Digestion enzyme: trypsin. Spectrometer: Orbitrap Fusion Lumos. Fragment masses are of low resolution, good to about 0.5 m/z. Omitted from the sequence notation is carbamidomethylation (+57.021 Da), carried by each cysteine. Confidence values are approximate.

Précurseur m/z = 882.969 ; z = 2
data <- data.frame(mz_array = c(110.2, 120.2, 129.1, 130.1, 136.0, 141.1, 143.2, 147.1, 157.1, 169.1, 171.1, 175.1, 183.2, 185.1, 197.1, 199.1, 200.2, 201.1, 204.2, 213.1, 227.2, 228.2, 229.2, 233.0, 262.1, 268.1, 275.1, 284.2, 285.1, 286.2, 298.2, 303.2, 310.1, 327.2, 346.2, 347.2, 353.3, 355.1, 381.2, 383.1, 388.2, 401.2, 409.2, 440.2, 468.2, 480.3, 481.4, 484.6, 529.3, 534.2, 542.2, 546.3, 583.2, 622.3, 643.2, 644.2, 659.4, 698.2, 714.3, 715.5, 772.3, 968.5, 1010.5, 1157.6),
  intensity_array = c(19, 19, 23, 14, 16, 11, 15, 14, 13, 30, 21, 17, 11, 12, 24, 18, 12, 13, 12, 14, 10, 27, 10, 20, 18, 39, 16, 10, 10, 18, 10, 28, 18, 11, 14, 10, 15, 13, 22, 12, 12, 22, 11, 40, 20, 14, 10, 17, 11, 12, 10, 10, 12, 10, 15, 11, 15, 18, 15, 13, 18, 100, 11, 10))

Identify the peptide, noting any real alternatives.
{"[Gln->pyro-Glu]-QWGIDDVPVIIQDKR": 0.99}

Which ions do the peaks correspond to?
y1 175.1 | y2 303.2 | y4 546.3 | y5 659.4 | y6 772.3 | y8 968.5 | b2 298.2 | b3 355.1 | b4 468.2 | b5 583.2 | b6 698.2 | y1-H2O 157.1 | y2-H2O 285.1 | y3-NH3 401.2 | y4-NH3 529.3 | a3 327.2 | a4 440.2

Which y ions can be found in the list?
y1, y2, y4, y5, y6 and y8.

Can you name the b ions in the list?
b2, b3, b4, b5 and b6.

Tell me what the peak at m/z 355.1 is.
m/z 355.1 is assigned as b3, that is, the first 3 residues (QWG), charge 1+.